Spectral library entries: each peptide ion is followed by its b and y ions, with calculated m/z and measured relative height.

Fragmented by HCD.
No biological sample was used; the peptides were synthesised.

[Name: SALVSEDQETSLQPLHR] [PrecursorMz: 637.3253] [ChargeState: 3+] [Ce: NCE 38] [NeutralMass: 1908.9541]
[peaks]
522.315=100 y4;
272.160=40 b3;
951.537=39 y8;
850.489=32 y7;
159.076=30 b2;
175.119=25 y1;
650.373=23 y5;
1080.580=20 y9;
763.457=17 y6;
312.178=15 y2;
1323.665=6 y11;
425.262=5 y3;
1208.638=5 y10;
371.229=3 b4;
770.374=3 y13++;
261.661=2 y4++;
476.272=2 y8++;
587.304=2 b6;
819.908=1 y14++;
1539.740=1 y13

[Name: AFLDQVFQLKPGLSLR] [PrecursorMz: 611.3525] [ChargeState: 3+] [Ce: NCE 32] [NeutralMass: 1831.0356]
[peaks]
642.393=100 y6;
219.113=88 b2;
750.930=56 y13++;
807.472=49 y14++;
579.853=40 y10++;
770.488=24 y7;
693.417=23 y12++;
629.388=20 y11++;
883.572=18 y8;
1158.699=16 y10;
1011.631=13 y9;
321.700=9 y6++;
175.119=8 y1;
332.197=7 b3;
385.748=6 y7++;
506.319=6 y9++;
545.341=6 y5;
447.224=4 b4;
1257.768=3 y11;
288.203=2 y2;
442.290=2 y8++;
881.007=2 y15++;
674.351=1 b6

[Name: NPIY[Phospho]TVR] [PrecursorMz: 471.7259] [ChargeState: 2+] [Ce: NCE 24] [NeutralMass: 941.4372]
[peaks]
414.704=100 y6++;
618.265=39 y4;
731.349=19 y5;
366.178=16 y5++;
175.119=10 y1;
274.187=8 y2;
375.235=8 y3;
325.187=7 b3;
212.103=4 b2;
828.402=3 y6;
568.217=1 b4

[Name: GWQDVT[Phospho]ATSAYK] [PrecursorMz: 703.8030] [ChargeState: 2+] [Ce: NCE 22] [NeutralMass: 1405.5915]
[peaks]
1035.439=100 y9;
582.253=93 y10++;
244.108=87 b2;
821.344=58 y7;
586.262=44 b5;
372.167=40 b3;
569.293=36 y5;
468.245=31 y4;
487.194=25 b4;
1163.498=24 y10;
147.113=21 y1;
310.176=21 y2;
640.330=20 y6;
920.412=20 y8;
381.213=14 y3;
675.292=7 y11++;
838.313=7 b7;
939.361=6 b8